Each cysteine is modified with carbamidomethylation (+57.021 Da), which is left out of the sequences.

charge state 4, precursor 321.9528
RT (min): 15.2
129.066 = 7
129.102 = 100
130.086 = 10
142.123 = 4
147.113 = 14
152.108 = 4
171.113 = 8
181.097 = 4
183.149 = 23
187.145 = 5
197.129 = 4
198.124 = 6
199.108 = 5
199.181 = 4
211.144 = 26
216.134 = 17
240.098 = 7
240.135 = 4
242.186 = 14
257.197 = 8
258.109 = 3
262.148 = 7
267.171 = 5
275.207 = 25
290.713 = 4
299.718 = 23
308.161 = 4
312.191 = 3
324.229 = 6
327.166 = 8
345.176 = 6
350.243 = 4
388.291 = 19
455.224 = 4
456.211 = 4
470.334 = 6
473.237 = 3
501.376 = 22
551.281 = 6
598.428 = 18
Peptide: SKEQLTPLIKK
Posterior probability: 0.99
Chemical formula: C58H105N15O17 | Theoretical neutral mass: 1283.7813 Da | Mass error: +0.6 ppm | Matched intensity: 83% | Backbone bonds with an ion: 9 of 10 | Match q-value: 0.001 | Measured neutral mass: 1283.782 Da
Annotation:
y1-H2O 129.102
internal-PL 211.144
y2 275.207
internal-PL-CO 183.149
y5++ 299.718
y4 501.376
y3 388.291
y5 598.428
b2 216.134
internal-IK 242.186
y1 147.113
y1-NH3 130.086
y2-H2O 257.197
b3-H2O 327.166
internal-EQ-H2O 240.098
internal-PLI 324.229
b2-H2O 198.124
b3 345.176
b2-NH3 199.108
b4-H2O 455.224
b4-NH3 456.211
y6++ 350.243
internal-EQ 258.109
b4 473.237
internal-LTP 312.191

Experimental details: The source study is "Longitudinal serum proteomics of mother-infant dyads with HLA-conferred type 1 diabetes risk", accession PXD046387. Taxonomy: Homo sapiens. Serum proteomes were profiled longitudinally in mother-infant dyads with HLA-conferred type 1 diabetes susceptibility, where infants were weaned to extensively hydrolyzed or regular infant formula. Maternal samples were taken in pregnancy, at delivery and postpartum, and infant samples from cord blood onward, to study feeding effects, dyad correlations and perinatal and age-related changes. Recorded for this sample: material: serum; clinical group: HLA-conferred type 1 diabetes risk. Protein cleavage by trypsin. Instrument and fragmentation method: Q Exactive HF, HCD.